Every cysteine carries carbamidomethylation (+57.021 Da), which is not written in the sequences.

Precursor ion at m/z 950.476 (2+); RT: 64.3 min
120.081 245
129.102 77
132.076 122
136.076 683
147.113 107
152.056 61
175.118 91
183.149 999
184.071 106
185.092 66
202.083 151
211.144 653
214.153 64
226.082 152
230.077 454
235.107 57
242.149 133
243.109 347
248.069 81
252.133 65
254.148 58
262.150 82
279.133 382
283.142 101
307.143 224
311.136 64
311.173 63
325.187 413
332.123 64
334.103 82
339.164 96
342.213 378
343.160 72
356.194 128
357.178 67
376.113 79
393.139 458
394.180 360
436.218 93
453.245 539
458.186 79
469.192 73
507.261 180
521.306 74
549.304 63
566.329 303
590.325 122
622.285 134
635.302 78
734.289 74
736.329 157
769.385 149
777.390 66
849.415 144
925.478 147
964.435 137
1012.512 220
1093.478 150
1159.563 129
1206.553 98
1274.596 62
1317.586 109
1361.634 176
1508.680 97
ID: [Delta:H(2)C(2)]-ALNQLQIEDLNDLSCK (90%)
PTMs: an acetaldehyde adduct on the N-terminus | Calculated mass: 1898.9408 Da | Bond coverage: 12 of 15 | Source protein: Ice nucleation protein (PROFUN_00189, A0A2P6P0Y4) | Protein positions: 449-464 | Taxon: Planoprotostelium fungivorum | Observed mass: 1898.937 Da | Residues the ladder does not order: A1-L2, Q6-I7, L13-S14
Labelled peaks: 129.102 [y_1-H2O], 147.113 [y_1], 183.149 [a_2], 202.083 [int ND-CO], 211.144 [b_2], 214.153 [int QL-CO], 230.077 [int ND], 242.149 [int QL], 243.109 [int NQ], 248.069 [int SC], 307.143 [y_2], 325.187 [b_3], 343.160 [int DLN], 356.194 [int LNQ], 436.218 [b_4-NH3], 453.245 [b_4], 458.186 [int DLND], 507.261 [y_4], 549.304 [b_5-NH3], 566.329 [b_5], 622.285 [y_5], 736.329 [y_6], 849.415 [y_7], 964.435 [y_8], 1093.478 [y_9], 1317.586 [y_11-NH3]

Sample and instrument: The proteins underwent trypsin digestion. MS instrument: Q Exactive HF.